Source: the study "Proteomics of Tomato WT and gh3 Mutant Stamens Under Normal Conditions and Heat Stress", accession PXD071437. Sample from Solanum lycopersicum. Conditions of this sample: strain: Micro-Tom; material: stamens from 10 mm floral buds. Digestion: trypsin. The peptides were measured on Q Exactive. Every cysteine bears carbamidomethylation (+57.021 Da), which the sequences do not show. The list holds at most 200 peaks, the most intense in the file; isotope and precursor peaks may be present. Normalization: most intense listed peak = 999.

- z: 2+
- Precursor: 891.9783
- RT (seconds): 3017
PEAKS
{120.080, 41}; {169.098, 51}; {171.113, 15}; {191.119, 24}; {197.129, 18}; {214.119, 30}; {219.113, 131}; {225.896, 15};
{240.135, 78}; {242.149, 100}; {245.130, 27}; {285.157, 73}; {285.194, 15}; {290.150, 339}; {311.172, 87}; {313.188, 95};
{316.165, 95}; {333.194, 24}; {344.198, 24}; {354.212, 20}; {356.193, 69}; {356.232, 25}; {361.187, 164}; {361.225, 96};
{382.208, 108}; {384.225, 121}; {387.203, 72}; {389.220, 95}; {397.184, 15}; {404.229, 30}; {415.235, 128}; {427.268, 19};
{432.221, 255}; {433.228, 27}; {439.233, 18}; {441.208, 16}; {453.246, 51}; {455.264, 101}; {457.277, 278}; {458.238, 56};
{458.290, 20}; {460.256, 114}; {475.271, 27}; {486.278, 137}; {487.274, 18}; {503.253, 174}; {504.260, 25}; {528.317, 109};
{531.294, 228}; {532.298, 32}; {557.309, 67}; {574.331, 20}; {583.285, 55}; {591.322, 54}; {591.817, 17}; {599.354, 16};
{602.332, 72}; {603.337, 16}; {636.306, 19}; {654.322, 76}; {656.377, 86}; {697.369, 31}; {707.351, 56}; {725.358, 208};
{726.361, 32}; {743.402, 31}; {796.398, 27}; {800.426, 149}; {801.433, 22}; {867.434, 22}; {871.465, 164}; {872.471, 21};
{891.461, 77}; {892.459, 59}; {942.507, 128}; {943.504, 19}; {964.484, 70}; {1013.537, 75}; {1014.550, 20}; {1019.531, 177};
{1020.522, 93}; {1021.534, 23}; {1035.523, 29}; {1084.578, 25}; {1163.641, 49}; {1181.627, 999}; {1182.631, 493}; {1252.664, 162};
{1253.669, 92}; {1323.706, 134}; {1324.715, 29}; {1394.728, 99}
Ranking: {"FAAVAAAPAAAAGSGAAPAAAK": 0.99}
PTMs: none; Explained intensity: 62%; Bond coverage: 16 of 21; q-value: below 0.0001; Source protein: 60S acidic ribosomal protein P0 (LOC101261521, A0A3Q7HH02); Location: 278-299; Protein's organism: Solanum lycopersicum; Observed mass: 1781.942 Da; Order not shown by the fragments: F1-A2, P18-K22
Marked peaks: 120.080 = imm. F; 169.098 = internal AP; 171.113 = internal AV; 191.119 = a2; 214.119 = internal AAA; 219.113 = b2; 240.135 = internal AAP; 242.149 = internal AAV; 285.157 = internal AAAA; 290.150 = b3; 311.172 = internal AAAP; 313.188 = internal AAVA; 361.225 = a4; 382.208 = internal PAAAA; 389.220 = b4; 439.233 = internal PAAAAG; 457.277 = y5; 460.256 = b5; 528.317 = y6; 531.294 = b6; 532.298 = b6 isotope; 591.322 = y15++; 599.354 = y7; 602.332 = b7; 603.337 = b7 isotope; 656.377 = y8; 743.402 = y9; 800.426 = y10; 801.433 = y10 isotope; 871.465 = y11; 872.471 = y11 isotope; 942.507 = y12; 943.504 = y12 isotope; 1013.537 = y13; 1084.578 = y14; 1181.627 = y15; 1182.631 = y15 isotope; 1252.664 = y16; 1253.669 = y16 isotope; 1323.706 = y17; 1324.715 = y17 isotope; 1394.728 = y18